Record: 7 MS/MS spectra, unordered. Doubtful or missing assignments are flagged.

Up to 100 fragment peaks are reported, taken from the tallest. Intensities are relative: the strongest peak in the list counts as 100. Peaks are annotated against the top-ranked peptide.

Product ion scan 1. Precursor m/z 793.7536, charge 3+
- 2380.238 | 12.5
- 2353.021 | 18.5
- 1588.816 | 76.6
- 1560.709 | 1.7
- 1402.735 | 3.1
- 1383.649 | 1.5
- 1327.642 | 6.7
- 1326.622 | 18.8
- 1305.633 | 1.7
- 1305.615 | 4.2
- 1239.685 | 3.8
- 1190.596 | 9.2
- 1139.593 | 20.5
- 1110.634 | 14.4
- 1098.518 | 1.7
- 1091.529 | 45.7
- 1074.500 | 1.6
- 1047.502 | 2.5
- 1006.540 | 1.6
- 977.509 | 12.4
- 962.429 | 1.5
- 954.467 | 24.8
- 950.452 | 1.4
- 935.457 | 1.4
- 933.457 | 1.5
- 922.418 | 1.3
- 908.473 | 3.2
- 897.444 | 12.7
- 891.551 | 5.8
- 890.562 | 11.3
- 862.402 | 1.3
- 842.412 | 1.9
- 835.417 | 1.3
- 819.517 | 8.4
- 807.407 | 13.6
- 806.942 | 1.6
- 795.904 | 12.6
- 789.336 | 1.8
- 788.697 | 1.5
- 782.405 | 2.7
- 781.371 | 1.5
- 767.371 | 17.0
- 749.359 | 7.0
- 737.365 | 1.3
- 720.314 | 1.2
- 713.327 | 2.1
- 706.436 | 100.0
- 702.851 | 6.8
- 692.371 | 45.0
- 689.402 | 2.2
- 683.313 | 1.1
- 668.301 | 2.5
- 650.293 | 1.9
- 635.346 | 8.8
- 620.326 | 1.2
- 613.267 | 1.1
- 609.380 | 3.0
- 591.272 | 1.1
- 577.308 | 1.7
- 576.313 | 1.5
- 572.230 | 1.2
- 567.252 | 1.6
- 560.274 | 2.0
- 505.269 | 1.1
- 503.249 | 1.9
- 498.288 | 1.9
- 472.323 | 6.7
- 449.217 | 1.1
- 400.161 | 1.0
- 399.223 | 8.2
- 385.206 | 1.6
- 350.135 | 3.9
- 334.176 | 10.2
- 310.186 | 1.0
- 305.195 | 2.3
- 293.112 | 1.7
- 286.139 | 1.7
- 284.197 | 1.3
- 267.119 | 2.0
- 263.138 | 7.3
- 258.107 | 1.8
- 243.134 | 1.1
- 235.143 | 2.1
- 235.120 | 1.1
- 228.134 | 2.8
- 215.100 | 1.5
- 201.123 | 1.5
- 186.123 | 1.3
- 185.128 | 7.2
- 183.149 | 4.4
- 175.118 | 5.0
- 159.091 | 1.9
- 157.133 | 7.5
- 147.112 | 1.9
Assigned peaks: 175.12 -> y1, 305.20 -> y5^2, 350.14 -> YEG internal, 472.32 -> y4, 503.25 -> PIYE internal, 560.27 -> PIYEG internal, 567.25 -> b6, 609.38 -> y5, 650.29 -> b7-H2O, 668.30 -> b7, 689.40 -> y6-NH3, 706.44 -> y6, 749.36 -> b8-H2O, 767.37 -> b8, 806.94 -> y14^2, 819.52 -> y7, 890.56 -> y8, 954.47 -> b18^2, 977.51 -> b10, 1110.63 -> y10, 1239.69 -> y11, 1326.62 -> b13, 1402.74 -> y12, 1560.71 -> b15
Peptide candidates:
1) GDGVTHTVPIYEGYALPHAILR - very strong, 99%
Elemental formula: C109H167N29O31
Theoretical neutral mass: 2378.2383 Da
Error: +0.3 ppm
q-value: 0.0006
Order not fixed by the main ion series: G1-H6, P9-I10, A19-L21

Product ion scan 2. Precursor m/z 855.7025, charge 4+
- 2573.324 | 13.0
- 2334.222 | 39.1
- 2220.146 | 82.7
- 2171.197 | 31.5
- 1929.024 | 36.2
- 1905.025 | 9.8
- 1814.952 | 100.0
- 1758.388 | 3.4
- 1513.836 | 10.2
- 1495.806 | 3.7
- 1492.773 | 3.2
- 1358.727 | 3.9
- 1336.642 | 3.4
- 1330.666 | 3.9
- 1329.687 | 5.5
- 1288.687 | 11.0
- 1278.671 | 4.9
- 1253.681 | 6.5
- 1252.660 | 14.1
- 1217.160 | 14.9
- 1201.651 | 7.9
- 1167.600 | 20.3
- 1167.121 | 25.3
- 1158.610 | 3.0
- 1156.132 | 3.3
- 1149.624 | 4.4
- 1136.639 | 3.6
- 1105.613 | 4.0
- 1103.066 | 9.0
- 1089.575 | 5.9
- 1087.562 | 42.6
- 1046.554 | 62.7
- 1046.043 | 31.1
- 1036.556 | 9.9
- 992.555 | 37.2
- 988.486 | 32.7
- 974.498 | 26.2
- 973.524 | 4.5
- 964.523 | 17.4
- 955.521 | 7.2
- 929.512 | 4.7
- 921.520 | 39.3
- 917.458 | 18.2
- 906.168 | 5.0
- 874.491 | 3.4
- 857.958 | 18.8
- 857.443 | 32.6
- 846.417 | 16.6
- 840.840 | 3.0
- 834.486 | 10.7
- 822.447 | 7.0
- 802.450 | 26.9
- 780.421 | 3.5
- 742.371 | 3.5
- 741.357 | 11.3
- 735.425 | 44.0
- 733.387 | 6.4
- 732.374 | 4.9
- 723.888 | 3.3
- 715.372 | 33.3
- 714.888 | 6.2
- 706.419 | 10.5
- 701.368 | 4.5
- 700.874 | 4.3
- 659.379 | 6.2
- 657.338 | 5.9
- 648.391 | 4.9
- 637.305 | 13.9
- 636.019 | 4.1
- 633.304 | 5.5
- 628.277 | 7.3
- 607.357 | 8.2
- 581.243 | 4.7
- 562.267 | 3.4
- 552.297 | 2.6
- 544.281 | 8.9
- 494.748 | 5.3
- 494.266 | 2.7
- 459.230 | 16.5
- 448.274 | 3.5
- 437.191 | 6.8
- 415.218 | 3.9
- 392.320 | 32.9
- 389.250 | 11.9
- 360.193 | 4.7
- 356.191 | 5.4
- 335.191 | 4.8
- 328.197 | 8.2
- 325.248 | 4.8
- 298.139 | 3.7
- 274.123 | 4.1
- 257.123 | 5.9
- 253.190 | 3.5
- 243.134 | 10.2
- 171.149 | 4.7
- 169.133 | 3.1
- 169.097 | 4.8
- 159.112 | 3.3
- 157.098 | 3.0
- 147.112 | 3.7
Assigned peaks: 147.11 -> y1, 157.10 -> b2, 169.10 -> AP internal, 243.13 -> LE internal, 257.12 -> GAGA internal, 274.12 -> MAA internal, 328.20 -> a5, 356.19 -> b5, 360.19 -> PVY internal, 389.25 -> y3, 415.22 -> LTAE internal, 562.27 -> PVYMA internal, 633.30 -> PVYMAA internal, 700.87 -> y13^2, 715.37 -> b8, 802.45 -> y7, 846.42 -> b9, 857.44 -> y16^2, 917.46 -> b10, 955.52 -> y18-H2O^2, 964.52 -> y18^2, 974.50 -> y9, 988.49 -> b11, 1046.04 -> y19^2, 1046.55 -> y19^2 iso1, 1087.56 -> b12, 1158.61 -> y11, 1167.12 -> y21^2, 1278.67 -> y24-H2O^2, 1329.69 -> b14, 1492.77 -> b15, 1495.81 -> y14-H2O, 1513.84 -> y14, 1814.95 -> y17, 2220.15 -> y20
Peptide candidates:
1) VGAGAPVYMAAVLEYLTAEILELAGN(deam)AARDNKK - strong, 95%
Elemental formula: C152H247N39O48S
Theoretical neutral mass: 3418.7806 Da
Error: +0.1 ppm
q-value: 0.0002
Order not fixed by the main ion series: V1-G2, A3-A5, P6-Y8, A18-E19, L21-E22, L23-A24, G25-N26, A27-D30, N31-K32

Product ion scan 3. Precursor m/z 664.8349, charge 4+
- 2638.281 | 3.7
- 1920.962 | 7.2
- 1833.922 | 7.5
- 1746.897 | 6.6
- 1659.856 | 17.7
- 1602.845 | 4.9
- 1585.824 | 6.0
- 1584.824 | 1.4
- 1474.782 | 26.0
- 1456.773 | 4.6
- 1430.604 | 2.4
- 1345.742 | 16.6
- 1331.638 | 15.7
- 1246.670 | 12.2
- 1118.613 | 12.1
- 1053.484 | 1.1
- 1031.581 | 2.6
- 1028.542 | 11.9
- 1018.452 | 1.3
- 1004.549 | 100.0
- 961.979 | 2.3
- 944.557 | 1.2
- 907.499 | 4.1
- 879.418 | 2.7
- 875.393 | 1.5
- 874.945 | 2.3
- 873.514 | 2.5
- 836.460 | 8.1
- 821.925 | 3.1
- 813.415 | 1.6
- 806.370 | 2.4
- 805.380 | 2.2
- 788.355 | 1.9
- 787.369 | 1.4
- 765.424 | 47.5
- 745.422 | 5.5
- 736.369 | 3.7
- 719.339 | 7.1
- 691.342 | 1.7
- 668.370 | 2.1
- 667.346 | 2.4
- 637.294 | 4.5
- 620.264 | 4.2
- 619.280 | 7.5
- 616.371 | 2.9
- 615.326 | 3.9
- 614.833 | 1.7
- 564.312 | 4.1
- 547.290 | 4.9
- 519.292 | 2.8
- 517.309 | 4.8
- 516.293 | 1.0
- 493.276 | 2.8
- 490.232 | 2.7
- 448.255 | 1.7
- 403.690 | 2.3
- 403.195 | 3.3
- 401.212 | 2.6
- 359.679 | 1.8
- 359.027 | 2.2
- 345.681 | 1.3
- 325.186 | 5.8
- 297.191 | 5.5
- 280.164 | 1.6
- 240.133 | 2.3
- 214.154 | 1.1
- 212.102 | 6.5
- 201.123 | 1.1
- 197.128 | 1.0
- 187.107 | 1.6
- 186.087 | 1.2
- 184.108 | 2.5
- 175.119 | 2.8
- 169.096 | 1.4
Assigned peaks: 169.10 -> VS-H2O internal, 175.12 -> y1, 186.09 -> GQ internal, 187.11 -> VS internal, 201.12 -> VT internal, 214.15 -> a2, 359.68 -> b6-H2O^2, 403.20 -> b7-H2O^2, 403.69 -> b7-NH3^2, 516.29 -> y9^2, 517.31 -> y4, 614.83 -> y11-H2O^2, 615.33 -> y11-NH3^2, 616.37 -> y5, 619.28 -> b5-H2O, 620.26 -> b5-NH3, 637.29 -> b5, 719.34 -> b6-NH3, 736.37 -> b6, 745.42 -> y6, 805.38 -> b7-H2O, 806.37 -> b7-NH3, 821.93 -> y15-NH3^2, 873.51 -> y7, 944.56 -> y8, 1031.58 -> y9, 1118.61 -> y10, 1246.67 -> y11, 1345.74 -> y12, 1456.77 -> y13-H2O, 1474.78 -> y13, 1584.82 -> y14-H2O, 1585.82 -> y14-NH3, 1602.85 -> y14, 1659.86 -> y15, 1746.90 -> y16, 1833.92 -> y17, 1920.96 -> y18
Peptide candidates:
1) QIEHEVSSSGQEVQSSAKEVTQLR - very strong, 99%
Elemental formula: C109H182N34O43
Theoretical neutral mass: 2655.3100 Da
Error: +0.2 ppm
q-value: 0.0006
Protein's organism: Homo sapiens
Order not fixed by the main ion series: Q1-E5, T21-L23

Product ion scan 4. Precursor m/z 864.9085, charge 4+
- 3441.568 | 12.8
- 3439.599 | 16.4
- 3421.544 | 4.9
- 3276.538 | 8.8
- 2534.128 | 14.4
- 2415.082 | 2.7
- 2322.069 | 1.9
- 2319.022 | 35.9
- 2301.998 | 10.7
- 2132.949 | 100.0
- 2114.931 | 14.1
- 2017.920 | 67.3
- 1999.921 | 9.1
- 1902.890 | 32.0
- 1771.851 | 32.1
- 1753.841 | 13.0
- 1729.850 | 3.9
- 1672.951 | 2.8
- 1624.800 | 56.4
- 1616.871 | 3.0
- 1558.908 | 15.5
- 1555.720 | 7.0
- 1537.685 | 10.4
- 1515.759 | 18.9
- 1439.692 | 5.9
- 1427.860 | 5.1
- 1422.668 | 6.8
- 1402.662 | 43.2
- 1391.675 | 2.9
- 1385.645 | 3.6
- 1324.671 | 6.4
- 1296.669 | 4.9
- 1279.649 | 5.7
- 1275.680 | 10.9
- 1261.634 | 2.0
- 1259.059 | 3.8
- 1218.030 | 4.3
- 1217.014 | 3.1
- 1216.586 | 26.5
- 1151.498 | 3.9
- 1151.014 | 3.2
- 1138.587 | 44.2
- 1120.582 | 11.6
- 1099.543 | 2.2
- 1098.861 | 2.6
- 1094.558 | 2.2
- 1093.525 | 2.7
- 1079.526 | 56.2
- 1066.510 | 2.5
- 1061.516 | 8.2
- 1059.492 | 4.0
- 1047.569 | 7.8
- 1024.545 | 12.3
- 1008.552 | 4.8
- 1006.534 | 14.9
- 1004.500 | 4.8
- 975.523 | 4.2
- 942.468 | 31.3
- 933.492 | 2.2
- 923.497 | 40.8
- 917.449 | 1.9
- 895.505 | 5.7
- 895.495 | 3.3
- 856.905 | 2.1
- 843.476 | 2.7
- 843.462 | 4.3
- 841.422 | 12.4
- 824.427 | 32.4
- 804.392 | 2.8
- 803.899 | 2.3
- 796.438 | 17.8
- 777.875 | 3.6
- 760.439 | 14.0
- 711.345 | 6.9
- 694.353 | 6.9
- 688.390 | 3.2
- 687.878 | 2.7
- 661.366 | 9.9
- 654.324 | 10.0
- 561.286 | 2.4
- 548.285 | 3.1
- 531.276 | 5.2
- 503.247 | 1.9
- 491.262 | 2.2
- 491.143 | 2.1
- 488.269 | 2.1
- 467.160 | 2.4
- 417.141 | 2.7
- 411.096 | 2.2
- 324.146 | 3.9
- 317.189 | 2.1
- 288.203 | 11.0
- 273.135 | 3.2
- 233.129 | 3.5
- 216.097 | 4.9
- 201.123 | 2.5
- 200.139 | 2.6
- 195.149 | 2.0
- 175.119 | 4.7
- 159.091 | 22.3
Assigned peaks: no ion series assigned
Peptide candidates: unassigned

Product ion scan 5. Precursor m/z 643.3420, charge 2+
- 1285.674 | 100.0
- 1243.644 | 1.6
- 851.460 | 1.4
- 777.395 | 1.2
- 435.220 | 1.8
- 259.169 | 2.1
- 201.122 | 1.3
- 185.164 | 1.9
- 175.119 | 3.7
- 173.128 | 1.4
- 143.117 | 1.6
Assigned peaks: 175.12 -> y1, 435.22 -> b4, 851.46 -> y7, 1285.67 -> parent
Peptide candidates:
1) LALDVEIATYR plus a sodium ion in place of a proton (+21.982 Da), site not determined - weak, 40%

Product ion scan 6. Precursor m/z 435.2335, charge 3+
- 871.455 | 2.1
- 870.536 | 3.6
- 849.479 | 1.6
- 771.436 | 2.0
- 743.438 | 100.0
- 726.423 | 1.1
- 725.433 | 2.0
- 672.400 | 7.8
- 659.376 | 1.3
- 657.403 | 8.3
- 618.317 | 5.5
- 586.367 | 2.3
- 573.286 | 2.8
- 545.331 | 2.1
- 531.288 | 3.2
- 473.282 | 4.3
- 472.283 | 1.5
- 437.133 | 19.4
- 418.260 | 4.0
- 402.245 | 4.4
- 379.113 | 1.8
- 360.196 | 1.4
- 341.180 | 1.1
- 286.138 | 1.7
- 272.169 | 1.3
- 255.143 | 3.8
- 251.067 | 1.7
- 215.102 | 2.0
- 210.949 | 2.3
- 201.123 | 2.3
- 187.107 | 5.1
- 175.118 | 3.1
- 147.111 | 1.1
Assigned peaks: 175.12 -> y1, 402.25 -> y3, 531.29 -> y4, 573.29 -> b5, 618.32 -> y5
Peptide candidates:
1) N(deam)SKIEISELNR - moderate, 75%

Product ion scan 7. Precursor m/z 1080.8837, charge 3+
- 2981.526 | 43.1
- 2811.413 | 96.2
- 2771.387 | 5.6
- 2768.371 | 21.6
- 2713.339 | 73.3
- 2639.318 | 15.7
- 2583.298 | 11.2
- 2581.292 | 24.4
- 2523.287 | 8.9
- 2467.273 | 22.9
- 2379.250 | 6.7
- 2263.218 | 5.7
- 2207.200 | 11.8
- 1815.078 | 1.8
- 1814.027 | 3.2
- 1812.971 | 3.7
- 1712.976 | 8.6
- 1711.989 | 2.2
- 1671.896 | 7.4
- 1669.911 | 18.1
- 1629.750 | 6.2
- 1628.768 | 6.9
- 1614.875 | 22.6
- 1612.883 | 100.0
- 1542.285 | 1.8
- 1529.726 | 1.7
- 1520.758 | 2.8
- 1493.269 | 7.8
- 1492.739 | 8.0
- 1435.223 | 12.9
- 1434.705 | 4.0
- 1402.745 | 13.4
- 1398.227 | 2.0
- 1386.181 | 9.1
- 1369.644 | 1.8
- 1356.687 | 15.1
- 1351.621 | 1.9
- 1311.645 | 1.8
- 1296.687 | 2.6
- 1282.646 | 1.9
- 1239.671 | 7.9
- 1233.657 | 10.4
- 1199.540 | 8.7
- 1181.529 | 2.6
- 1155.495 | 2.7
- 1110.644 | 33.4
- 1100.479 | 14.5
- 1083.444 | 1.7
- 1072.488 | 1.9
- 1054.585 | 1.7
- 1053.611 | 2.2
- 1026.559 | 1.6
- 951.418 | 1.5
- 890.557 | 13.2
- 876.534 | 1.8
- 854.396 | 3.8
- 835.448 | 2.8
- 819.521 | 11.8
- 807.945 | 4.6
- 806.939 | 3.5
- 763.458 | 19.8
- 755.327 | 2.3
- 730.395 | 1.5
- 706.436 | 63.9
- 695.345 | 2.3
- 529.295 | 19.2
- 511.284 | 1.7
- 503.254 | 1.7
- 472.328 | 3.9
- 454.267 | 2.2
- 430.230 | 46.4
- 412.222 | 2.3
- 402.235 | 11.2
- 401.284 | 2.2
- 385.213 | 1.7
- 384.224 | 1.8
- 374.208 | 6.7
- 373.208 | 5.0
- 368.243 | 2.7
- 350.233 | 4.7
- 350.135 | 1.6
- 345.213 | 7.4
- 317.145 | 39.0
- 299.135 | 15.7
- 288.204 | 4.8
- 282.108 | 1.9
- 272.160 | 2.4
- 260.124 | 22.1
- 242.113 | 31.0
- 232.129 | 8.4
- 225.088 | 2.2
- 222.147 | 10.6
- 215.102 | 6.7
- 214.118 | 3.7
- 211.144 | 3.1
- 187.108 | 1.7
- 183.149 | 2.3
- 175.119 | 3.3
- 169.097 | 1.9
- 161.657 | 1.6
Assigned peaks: 175.12 -> y1, 183.15 -> PI-CO internal, 211.14 -> PI internal, 232.13 -> a2, 242.11 -> b2-H2O, 260.12 -> b2, 272.16 -> TGI internal, 288.20 -> y2, 299.14 -> b3-H2O, 317.15 -> b3, 345.21 -> y6-NH3^2, 350.14 -> YEG internal, 374.21 -> PIY internal, 401.28 -> y3, 402.24 -> a4, 412.22 -> b4-H2O, 430.23 -> b4, 472.33 -> y4, 511.28 -> b5-H2O, 529.30 -> b5, 706.44 -> y6, 806.94 -> y14^2, 819.52 -> y7, 854.40 -> b17-H2O^2, 890.56 -> y8, 1053.61 -> y9, 1110.64 -> y10, 1233.66 -> y23^2, 1239.67 -> y11, 1282.65 -> y24-NH3^2, 1356.69 -> y25^2, 1402.75 -> y12, 1612.88 -> y14, 1628.77 -> b16, 2207.20 -> y20, 2379.25 -> y22, 2581.29 -> y24, 2811.41 -> y26, 2981.53 -> y28
Peptide candidates:
1) (cam)-TTGIVMDSGDGVTHTVPIYEGYALPHAILR - moderate, 70%

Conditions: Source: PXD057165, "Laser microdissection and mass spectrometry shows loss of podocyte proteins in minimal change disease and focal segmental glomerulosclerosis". Sample: Homo sapiens. The protein sample was treated with trypsin for digestion. Instrument for these spectra: Q Exactive.